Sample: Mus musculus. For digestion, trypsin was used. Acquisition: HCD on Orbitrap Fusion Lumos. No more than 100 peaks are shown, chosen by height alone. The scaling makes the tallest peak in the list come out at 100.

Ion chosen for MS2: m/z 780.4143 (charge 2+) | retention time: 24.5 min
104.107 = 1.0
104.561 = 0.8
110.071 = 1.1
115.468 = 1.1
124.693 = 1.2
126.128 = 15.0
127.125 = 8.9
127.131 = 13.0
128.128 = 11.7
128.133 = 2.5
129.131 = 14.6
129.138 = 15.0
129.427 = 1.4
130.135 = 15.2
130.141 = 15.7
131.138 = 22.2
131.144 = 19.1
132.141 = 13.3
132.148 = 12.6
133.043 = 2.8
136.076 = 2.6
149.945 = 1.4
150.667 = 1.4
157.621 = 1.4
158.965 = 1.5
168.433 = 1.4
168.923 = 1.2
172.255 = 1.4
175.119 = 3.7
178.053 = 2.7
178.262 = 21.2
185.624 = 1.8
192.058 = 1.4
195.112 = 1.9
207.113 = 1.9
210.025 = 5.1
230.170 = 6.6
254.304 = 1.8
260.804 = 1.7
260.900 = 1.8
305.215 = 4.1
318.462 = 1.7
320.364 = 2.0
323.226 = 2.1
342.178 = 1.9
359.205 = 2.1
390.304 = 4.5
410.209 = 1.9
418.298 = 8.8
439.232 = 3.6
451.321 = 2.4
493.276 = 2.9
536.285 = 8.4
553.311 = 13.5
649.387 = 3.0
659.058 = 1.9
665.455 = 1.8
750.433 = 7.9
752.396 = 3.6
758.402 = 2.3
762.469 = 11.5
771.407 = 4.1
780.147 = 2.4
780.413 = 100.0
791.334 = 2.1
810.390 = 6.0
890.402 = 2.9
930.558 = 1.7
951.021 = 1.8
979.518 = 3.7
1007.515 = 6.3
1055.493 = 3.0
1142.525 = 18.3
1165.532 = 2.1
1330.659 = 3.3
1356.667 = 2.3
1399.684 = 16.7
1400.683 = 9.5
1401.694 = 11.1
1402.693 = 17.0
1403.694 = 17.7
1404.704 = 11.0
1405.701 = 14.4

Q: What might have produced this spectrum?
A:
1) (+304.21)-ISGSTPC(+57.02)PPPSR (confidence 99%)

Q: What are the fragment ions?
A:
780.413,precursor^2+
131.138,reporter
131.144,reporter
1142.525,y11
130.141,reporter
130.135,reporter
129.138,reporter
126.128,reporter
129.131,reporter
553.311,y5
132.141,reporter
127.131,reporter
132.148,reporter
128.128,reporter
127.125,reporter
418.298,b1
536.285,y5-17
750.433,b5
1007.515,b7
810.390,y7
390.304,a1
305.215,tag ion
771.407,precursor-18^2+
175.119,y1
979.518,a7
439.232,y4-17
1055.493,y10
649.387,b4
133.043,imm(C(cam))
128.133,reporter
359.205,y3
342.178,y3-17